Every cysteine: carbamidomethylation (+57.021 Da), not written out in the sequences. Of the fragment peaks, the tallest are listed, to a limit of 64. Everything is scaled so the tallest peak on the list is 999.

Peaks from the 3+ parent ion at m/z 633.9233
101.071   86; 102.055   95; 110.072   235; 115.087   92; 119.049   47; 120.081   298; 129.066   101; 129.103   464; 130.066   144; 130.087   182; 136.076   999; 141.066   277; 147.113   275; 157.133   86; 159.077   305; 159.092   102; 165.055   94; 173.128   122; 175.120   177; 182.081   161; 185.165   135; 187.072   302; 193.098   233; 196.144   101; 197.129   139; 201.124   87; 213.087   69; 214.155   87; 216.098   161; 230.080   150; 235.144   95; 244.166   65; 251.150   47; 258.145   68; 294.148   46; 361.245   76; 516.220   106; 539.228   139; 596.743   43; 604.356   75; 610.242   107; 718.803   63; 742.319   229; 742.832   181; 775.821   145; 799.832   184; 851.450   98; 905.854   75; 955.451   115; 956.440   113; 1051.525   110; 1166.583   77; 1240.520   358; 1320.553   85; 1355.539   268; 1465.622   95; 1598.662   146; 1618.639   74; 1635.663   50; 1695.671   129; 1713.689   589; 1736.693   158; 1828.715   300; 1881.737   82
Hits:
- ADDDKDSQSLYVAGNTY with a calcium ion in place of two protons (+37.947 Da) (unlocalised) (confidence 30%)
- other (confidence 70%)
Peak annotations: 101.071: imm(Q), 136.076: imm(Y), 159.077: a2, 182.081: y1, 187.072: b2, 610.242: y16 3+, 742.319: y13 2+, 799.832: y14 2+, 905.854: y16-H2O 2+, 1355.539: y12, 1465.622: y13-H2O, 1598.662: y14, 1695.671: y15-H2O, 1713.689: y15, 1828.715: y16

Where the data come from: Origin (species): Trypanosoma brucei. Peptides were generated by digestion with trypsin. The instrument was Q Exactive. Charge deconvolution was applied to those fragments whose charge was readable.